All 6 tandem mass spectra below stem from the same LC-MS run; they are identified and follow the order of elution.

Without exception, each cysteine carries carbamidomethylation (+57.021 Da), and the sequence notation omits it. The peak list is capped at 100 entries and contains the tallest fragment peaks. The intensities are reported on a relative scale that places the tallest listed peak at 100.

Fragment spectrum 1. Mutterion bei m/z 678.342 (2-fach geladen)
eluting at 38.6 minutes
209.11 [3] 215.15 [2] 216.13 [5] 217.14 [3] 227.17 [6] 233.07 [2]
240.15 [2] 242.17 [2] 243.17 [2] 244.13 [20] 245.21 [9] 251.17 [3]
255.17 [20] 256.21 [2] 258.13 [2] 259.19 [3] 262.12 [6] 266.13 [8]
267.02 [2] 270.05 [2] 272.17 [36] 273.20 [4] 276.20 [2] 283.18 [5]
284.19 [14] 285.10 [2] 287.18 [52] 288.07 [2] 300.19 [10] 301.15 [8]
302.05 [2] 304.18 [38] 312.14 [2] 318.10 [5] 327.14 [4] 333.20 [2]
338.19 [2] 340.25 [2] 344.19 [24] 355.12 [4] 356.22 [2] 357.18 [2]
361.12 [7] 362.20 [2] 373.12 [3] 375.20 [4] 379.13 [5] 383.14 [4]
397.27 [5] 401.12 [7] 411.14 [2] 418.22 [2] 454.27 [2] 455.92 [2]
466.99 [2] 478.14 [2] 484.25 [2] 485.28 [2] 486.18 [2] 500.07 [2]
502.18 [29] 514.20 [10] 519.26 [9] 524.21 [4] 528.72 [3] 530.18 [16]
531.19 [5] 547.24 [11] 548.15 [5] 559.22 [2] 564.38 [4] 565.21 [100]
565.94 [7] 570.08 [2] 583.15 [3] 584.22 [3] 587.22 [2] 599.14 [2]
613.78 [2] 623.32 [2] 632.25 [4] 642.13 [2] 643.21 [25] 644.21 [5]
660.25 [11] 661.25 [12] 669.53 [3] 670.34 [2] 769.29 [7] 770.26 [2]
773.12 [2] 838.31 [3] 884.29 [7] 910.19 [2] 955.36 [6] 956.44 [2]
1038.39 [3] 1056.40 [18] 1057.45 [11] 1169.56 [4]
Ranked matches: {"WLTADGEWIHK": 0.99}
Molecular formula: C64H90N16O17 | Explained intensity: 35% | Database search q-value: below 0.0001 | Species: Bacillus subtilis | Precursor neutral mass: 1354.669 Da | Residues whose order the peaks leave open: G6-W8, H10-K11
Assigned peaks: 266.13 [y2-18], 272.17 [a2], 284.19 [y2], 300.19 [b2], 373.12 [a3], 379.13 [y3-18], 383.14 [b3-18], 397.27 [y3], 401.12 [b3], 528.72 [y9^2], 565.21 [y4-18], 587.22 [b5], 769.29 [y6], 770.26 [y6 M+1], 884.29 [y7], 955.36 [y8], 956.44 [y8 M+1], 1038.39 [y9-18], 1056.40 [y9], 1057.45 [y9 M+1], 1169.56 [y10]

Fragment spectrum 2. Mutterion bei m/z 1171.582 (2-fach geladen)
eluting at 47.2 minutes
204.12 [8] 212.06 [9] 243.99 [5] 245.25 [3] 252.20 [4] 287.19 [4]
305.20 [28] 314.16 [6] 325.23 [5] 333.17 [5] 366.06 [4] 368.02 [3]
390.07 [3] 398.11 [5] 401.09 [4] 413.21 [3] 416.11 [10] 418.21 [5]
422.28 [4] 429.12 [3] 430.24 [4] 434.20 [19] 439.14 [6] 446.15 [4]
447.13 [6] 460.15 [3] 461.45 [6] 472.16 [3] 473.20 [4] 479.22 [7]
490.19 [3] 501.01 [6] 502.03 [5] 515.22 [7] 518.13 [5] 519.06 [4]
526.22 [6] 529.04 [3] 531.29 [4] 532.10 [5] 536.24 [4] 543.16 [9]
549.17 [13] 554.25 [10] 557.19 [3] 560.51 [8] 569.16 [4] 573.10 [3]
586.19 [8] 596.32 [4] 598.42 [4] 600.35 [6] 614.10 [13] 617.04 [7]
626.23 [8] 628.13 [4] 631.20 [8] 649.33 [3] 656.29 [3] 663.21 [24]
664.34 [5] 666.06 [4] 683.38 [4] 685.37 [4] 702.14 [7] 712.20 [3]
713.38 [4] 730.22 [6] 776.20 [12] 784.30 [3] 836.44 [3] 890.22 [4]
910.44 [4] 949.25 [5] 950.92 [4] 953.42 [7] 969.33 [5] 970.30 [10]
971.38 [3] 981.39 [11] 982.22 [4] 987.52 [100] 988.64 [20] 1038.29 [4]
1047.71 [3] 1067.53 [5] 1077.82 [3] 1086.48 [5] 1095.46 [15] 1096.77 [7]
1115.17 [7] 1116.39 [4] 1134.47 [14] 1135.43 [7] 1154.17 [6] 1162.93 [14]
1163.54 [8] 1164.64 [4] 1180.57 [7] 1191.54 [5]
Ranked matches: {"IGFGANAVGGHNLFPNLNDETGK": 0.99}
Molecular formula: C103H156N30O33 | Explained intensity: 48% | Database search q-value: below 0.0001 | Species: Bacillus subtilis | Precursor neutral mass: 2341.149 Da | Residues whose order the peaks leave open: I1-A5, N6-A7, V8-H11, P15-N16, G22-K23
Assigned peaks: 204.12 [y2], 305.20 [y3], 416.11 [y4-18], 418.21 [a5], 434.20 [y4], 446.15 [b5], 543.16 [b6-17], 549.17 [y5], 614.10 [b7-17], 631.20 [b7], 663.21 [y6], 664.34 [y6 M+1], 713.38 [b8-17], 776.20 [y7], 970.30 [y9-17], 971.38 [y9-17 M+1], 981.39 [b11], 982.22 [b11 M+1], 987.52 [y9], 988.64 [y9 M+1], 1095.46 [b12], 1134.47 [y10], 1135.43 [y10 M+1], 1191.54 [b13-17]

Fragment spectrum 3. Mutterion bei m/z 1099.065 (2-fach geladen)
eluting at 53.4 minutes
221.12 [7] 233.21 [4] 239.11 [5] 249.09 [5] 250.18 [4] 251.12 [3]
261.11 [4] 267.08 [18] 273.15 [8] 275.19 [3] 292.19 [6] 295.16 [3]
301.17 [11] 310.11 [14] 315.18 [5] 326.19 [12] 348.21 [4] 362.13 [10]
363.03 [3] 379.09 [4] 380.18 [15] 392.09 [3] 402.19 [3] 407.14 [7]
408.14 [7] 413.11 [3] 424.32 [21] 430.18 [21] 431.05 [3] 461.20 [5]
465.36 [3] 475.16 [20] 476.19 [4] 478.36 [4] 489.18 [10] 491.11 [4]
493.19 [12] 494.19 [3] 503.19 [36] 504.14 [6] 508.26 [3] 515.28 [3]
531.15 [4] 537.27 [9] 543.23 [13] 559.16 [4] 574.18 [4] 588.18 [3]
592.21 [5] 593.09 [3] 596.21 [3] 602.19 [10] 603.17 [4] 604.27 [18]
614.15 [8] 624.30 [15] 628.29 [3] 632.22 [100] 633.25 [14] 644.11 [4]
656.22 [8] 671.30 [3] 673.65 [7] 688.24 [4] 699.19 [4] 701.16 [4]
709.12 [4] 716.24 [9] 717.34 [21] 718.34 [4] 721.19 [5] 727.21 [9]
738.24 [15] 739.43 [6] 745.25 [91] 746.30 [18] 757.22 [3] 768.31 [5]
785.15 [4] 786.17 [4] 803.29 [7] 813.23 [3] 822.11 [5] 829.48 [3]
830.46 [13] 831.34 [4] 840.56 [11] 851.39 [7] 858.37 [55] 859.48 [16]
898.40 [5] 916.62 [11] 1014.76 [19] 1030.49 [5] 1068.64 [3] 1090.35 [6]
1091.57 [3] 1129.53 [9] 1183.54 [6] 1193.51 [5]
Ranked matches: {"TTYHEIIPIDYLNSLNYK": 0.99}
Molecular formula: C102H153N23O31 | Explained intensity: 57% | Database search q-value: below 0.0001 | Species: Bacillus subtilis | Precursor neutral mass: 2196.115 Da | Residues whose order the peaks leave open: T1-Y3, P8-I9, Y17-K18
Assigned peaks: 292.19 [y2-18], 310.11 [y2], 348.21 [b3-18], 407.14 [y3-17], 424.32 [y3], 475.16 [a4], 503.19 [b4], 504.14 [b4 M+1], 537.27 [y4], 604.27 [a5], 614.15 [b5-18], 624.30 [y5], 632.22 [b5], 633.25 [b5 M+1], 717.34 [a6], 727.21 [b6-18], 738.24 [y6], 739.43 [y6 M+1], 745.25 [b6], 746.30 [b6 M+1], 830.46 [a7], 851.39 [y7], 858.37 [b7], 859.48 [b7 M+1], 916.62 [y15^2], 1068.64 [b9], 1129.53 [y9], 1183.54 [b10]

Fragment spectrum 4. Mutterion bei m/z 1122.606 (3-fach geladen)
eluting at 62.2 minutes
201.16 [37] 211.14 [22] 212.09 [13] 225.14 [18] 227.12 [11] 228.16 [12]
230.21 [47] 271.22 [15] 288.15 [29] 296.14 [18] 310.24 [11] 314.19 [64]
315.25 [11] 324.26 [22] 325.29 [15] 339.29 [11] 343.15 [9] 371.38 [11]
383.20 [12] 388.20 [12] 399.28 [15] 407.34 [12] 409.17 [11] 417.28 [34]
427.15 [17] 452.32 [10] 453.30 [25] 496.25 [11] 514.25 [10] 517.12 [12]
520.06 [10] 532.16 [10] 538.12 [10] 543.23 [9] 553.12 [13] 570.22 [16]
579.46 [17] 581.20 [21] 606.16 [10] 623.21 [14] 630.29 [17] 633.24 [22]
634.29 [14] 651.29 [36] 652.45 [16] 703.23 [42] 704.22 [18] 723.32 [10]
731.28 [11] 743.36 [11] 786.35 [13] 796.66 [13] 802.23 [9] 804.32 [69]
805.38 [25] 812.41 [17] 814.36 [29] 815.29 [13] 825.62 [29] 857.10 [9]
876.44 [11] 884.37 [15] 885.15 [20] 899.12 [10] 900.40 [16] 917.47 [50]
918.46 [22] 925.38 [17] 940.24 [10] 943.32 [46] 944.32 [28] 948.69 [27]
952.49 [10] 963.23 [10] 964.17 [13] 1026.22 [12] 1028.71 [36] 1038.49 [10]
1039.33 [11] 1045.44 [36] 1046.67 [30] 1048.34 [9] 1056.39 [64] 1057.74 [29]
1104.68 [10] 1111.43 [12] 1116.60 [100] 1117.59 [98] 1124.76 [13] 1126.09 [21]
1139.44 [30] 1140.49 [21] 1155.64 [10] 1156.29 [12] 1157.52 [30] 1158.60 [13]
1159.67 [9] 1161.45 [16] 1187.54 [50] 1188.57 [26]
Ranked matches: {"EALISHYEITVLTKPLLEQAAQLTGNDELR": 0.99}
Molecular formula: C149H245N39O49 | Explained intensity: 51% | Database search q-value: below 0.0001 | Species: Bacillus subtilis | Precursor neutral mass: 3364.796 Da | Residues whose order the peaks leave open: E1-A2, S5-H6, V11-T13, P15-E18, G25-N26, L29-R30
Assigned peaks: 201.16 [b2], 288.15 [y2], 296.14 [b3-18], 314.19 [b3], 409.17 [b4-18], 417.28 [y3], 427.15 [b4], 496.25 [b5-18], 514.25 [b5 or y4-18], 532.16 [y4], 579.46 [b10^2], 651.29 [b6], 652.45 [b6 M+1], 703.23 [y6], 704.22 [y6 M+1], 786.35 [y7-18 or a7], 804.32 [y7], 805.38 [y7 M+1], 814.36 [b7], 815.29 [b7 M+1], 884.37 [y16^2], 917.47 [y8], 918.46 [y8 M+1], 925.38 [b8-18], 943.32 [b8], 944.32 [b8 M+1], 948.69 [y17^2], 1026.22 [b18^2], 1038.49 [b9-18], 1045.44 [y9], 1056.39 [b9], 1116.60 [y10], 1155.64 [y21^2], 1157.52 [b10], 1158.60 [b10 M+1], 1187.54 [y11], 1188.57 [y11 M+1]

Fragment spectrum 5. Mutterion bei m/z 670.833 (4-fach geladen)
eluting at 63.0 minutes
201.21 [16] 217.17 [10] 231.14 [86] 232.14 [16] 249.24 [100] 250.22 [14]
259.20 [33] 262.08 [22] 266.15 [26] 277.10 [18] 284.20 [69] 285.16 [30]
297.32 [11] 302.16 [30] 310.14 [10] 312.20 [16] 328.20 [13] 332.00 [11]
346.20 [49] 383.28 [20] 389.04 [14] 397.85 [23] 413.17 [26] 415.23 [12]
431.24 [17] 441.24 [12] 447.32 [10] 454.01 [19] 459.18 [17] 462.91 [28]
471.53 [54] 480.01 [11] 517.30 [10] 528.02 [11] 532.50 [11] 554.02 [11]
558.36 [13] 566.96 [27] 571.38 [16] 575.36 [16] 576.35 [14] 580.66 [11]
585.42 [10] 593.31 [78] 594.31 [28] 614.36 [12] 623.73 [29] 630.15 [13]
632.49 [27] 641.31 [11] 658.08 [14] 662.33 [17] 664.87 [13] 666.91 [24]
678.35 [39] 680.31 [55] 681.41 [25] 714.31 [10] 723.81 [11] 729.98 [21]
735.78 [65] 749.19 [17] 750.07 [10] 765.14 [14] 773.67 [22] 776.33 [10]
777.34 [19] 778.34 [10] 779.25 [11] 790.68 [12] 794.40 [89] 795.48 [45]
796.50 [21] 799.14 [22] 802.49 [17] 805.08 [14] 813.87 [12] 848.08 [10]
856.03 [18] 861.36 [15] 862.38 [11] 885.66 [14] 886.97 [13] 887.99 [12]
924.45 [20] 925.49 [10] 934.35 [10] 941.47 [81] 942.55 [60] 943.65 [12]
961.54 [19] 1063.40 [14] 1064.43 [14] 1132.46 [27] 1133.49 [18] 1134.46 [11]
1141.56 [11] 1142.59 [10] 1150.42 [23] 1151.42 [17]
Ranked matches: {"EFSLGNIFHDSYESIFNSPLVHK": 0.95}
Molecular formula: C124H178N30O37 | Explained intensity: 34% | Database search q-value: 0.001 | Species: Bacillus subtilis | Precursor neutral mass: 2679.303 Da | Residues whose order the peaks leave open: E1-F2, S3-N6, I7-F8, H9-E13, P19-L20, H22-K23
Assigned peaks: 266.15 [y2-18], 277.10 [b2], 284.20 [y2], 383.28 [y3], 459.18 [b4-18], 575.36 [y5-18], 593.31 [y5], 594.31 [y5 M+1], 662.33 [y6-18], 678.35 [y17^3], 680.31 [y6], 681.41 [y6 M+1], 777.34 [y7-17], 778.34 [y7-17 M+1], 794.40 [y7], 795.48 [y7 M+1], 813.87 [b14^2], 886.97 [y15^2], 924.45 [y8-17], 925.49 [y8-17 M+1], 941.47 [y8], 942.55 [y8 M+1], 1141.56 [y10]

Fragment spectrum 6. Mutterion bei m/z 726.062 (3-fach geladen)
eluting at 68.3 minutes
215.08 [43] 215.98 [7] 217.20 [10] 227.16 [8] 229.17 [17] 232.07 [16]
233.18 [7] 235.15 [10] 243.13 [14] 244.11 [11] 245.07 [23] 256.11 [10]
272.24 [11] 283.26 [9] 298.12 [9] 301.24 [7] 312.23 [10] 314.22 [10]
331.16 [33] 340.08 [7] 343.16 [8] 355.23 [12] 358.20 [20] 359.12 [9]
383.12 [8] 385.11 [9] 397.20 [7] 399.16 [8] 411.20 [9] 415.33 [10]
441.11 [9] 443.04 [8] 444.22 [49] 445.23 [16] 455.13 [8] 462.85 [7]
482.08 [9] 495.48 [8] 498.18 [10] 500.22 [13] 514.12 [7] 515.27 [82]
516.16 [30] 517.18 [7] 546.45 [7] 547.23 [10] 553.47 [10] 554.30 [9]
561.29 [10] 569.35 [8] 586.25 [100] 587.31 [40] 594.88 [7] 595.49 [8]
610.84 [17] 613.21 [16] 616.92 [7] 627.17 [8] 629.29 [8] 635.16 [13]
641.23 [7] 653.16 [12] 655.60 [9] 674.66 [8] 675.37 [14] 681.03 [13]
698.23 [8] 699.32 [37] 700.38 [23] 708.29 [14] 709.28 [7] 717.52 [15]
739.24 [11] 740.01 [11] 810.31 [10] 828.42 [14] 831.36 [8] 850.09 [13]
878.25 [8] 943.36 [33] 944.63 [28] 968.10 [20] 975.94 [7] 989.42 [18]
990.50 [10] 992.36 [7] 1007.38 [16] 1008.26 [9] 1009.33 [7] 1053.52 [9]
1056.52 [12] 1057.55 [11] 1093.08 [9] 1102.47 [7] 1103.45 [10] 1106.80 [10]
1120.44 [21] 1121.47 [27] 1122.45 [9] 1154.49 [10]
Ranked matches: {"EISEGHPVTGILDELAAIVGR": 0.99}
Molecular formula: C95H158N26O32 | Explained intensity: 43% | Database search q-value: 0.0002 | Species: Bacillus subtilis | Precursor neutral mass: 2175.164 Da | Residues whose order the peaks leave open: E1-I2, S3-H6, P7-G10, G20-R21
Assigned peaks: 215.08 [a2], 232.07 [y2], 243.13 [b2], 331.16 [y3], 441.11 [b4-18], 444.22 [y4], 445.23 [y4 M+1], 498.18 [b5-18 or y5-17], 515.27 [y5], 586.25 [y6], 587.31 [y6 M+1], 635.16 [b6-18], 653.16 [b6], 699.32 [y7], 739.24 [b14^2], 828.42 [y8], 943.36 [y9], 989.42 [b10-18], 990.50 [b10-18 M+1], 1007.38 [b10], 1008.26 [b10 M+1], 1056.52 [y10], 1102.47 [b11-18], 1120.44 [b11]

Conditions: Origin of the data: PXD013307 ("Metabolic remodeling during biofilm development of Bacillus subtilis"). The specimen is from Bacillus subtilis subsp. subtilis NCIB 3610 = ATCC 6051 = DSM 10. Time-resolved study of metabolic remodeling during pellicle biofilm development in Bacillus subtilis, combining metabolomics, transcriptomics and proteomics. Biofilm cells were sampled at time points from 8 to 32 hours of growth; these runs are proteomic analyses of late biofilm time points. Sample details: strain: NCIB 3610; material: pellicle biofilm cells; time: 28 h. Cleaved with trypsin. Method used for fragmentation: HCD. MS2 resolution: low (0.5 m/z tolerance).